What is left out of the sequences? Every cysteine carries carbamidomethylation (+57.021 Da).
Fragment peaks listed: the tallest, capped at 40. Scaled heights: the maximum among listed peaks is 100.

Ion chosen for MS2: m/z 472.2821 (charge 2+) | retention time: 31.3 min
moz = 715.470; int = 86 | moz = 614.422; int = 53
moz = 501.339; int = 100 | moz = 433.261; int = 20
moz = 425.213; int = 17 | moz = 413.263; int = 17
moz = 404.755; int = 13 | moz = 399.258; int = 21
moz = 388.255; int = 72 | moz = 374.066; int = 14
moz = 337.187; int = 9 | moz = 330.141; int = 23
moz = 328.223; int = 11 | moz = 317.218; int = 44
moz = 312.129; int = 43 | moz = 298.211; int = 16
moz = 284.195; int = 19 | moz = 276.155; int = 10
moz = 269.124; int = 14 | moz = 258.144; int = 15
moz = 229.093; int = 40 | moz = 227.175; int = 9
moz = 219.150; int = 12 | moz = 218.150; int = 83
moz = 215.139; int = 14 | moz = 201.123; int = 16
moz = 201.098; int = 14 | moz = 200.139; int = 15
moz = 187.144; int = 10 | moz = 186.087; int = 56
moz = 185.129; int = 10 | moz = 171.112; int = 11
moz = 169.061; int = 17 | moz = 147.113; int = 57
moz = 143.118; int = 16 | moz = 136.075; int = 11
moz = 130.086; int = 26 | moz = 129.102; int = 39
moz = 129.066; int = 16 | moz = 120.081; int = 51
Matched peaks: y1 +K = 147.11; y2 +A = 218.15; y3 +V = 317.22; y4 +A = 388.26; y5 +L = 501.34; y6 +L = 614.42; y7 +T = 715.47; b2 +[+43.0058]-GQ = 229.09; b3 +T = 330.14; y1-H2O = 129.10; y1-NH3 = 130.09; y2-H2O = 200.14; y2-NH3 = 201.12; y8-H2O 2+ = 413.26; b3-H2O = 312.13; b4-H2O = 425.21; a2 = 201.10; int AV-CO = 143.12; int AV = 171.11; int LA = 185.13; int TL-CO = 187.14; int TL = 215.14; int LL = 227.18; int LAV = 284.20; int LLA = 298.21; int TLL = 328.22; int TLLA = 399.26
Best hit: [+43.0058]-GQTLLAVAK - 90%
Molecular formula: C41H74N12O13; Theoretical neutral mass: 942.5498 Da; Mass error: -0.2 ppm; Bond coverage: 7 of 8; Species: Homo sapiens; Neutral mass: 942.550 Da

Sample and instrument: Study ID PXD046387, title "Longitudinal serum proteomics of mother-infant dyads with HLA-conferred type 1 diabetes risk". Sampled organism(s): Homo sapiens. Conditions of this sample: material: serum; clinical group: HLA-conferred type 1 diabetes risk; time: time of delivery. Digest: trypsin. These are HCD spectra acquired on Q Exactive HF.